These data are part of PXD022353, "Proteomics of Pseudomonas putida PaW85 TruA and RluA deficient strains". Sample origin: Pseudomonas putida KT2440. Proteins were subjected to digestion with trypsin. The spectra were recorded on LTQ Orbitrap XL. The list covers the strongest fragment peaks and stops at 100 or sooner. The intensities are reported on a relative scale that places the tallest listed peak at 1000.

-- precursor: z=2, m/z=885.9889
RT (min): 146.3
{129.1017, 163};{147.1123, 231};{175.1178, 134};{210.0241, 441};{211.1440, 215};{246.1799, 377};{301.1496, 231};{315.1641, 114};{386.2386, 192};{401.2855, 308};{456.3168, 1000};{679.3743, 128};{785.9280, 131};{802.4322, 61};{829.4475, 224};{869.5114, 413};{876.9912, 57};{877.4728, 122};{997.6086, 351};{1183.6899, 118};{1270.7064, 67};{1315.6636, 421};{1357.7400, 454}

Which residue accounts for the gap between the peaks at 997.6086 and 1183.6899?
Between the peaks lies a gap of 186.0813, matching tryptophan (W), for which the residue mass is 186.0793.

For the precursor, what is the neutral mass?
Taking the proton mass 1.00728 off the m/z and then multiplying by 2 gives 1769.963 Da.

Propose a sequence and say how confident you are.
LSGGVSSWKADNLPLVK
Estimated probability: 99%
Competing matches: nothing close

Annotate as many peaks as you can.
| m/z | ion |
|---|---|
| 129.1017 | y1-18 |
| 147.1123 | y1 |
| 211.1440 | internal-LP |
| 246.1799 | y2 |
| 301.1496 | internal-SGGV |
| 315.1641 | b4 |
| 456.3168 | y4 |
| 679.3743 | y12^2+ |
| 785.9280 | y15^2+ |
| 829.4475 | y16^2+ |
| 869.5114 | y8 |
| 876.9912 | prec-18^2+ |
| 877.4728 | prec-17^2+ |
| 997.6086 | y9 |
| 1183.6899 | y10 |
| 1270.7064 | y11 |
| 1315.6636 | b13 |
| 1357.7400 | y12 |

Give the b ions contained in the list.
b4 and b13.

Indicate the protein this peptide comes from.
Sulfurtransferase (PP_5055, Q88CX5), residues 121 to 137.

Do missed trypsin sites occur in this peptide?
1, located after K9.